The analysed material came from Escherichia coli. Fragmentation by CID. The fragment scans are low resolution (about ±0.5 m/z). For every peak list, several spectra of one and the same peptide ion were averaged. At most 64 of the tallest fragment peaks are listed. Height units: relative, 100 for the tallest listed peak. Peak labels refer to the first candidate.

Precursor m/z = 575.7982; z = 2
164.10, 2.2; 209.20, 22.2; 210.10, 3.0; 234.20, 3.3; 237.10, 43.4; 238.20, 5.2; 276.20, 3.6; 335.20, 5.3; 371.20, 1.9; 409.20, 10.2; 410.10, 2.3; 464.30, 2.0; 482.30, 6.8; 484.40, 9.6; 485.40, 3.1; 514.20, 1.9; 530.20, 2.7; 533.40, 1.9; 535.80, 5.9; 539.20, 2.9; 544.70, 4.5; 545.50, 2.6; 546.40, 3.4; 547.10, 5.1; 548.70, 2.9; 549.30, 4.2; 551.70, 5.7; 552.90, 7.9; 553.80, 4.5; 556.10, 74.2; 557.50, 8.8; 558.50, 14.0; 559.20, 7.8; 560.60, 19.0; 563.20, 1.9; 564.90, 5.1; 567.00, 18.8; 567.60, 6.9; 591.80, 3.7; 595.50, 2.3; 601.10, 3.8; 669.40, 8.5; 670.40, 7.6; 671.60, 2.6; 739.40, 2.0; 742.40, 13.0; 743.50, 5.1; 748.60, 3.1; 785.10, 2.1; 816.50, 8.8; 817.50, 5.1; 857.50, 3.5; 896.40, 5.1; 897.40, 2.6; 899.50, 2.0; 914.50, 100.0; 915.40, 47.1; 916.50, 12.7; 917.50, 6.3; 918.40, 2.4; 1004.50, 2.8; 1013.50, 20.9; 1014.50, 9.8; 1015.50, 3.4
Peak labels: a2 at 209.20, y2 at 234.20, b2 at 237.10, b3-H2O at 276.20, y3 at 335.20, b4 at 409.20, b4 isotope at 410.10, y4-H2O at 464.30, y4 at 482.30, b5 at 556.10, prec-H2O 2+ at 567.00, y5 at 595.50, b6 at 669.40, y6 at 742.40, y6 isotope at 743.50, b7 at 816.50, b7 isotope at 817.50, y7 at 857.50, y8-H2O at 896.40, b8-H2O at 899.50, y8 at 914.50, y8 isotope at 915.40, b8 at 917.50, b8 isotope at 918.40, b9 at 1004.50, y9 at 1013.50, y9 isotope at 1014.50
Proposed peptides:
1. HVGDFIFTSK	99%
Formula: C54H79N13O15; Bond coverage: 9 of 9; From protein: Beta sliding clamp (dnaN, P0A988); Taxon: Escherichia coli; Residues whose order the peaks leave open: none